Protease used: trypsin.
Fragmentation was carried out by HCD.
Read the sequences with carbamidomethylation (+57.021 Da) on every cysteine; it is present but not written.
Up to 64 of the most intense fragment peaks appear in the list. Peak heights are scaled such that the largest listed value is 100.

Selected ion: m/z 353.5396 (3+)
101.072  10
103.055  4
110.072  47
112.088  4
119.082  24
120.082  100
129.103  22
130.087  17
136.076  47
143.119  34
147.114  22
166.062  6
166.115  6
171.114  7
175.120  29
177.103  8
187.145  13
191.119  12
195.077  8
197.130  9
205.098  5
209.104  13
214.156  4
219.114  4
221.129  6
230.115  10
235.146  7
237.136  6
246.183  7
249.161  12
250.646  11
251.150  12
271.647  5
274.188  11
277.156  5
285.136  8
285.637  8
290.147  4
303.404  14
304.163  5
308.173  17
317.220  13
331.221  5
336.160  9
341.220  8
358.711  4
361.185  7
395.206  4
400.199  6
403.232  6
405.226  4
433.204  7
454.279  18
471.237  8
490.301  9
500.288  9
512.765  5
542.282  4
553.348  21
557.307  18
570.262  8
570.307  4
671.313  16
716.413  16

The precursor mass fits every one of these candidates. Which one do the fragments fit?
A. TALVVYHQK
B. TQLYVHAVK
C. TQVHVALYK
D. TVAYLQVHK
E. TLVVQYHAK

Pick B, TQLYVHAVK.

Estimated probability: 0.99
Identified fragments: 101.07 is imm Q, 110.07 is imm H, 129.10 is y1-H2O, 130.09 is y1-NH3, 136.08 is imm Y, 147.11 is y1, 230.12 is b2, 246.18 is y2, 308.17 is internal VHA, 317.22 is y3, 358.71 is y6++, 400.20 is internal YVH, 454.28 is y4, 471.24 is internal YVHA, 553.35 is y5, 716.41 is y6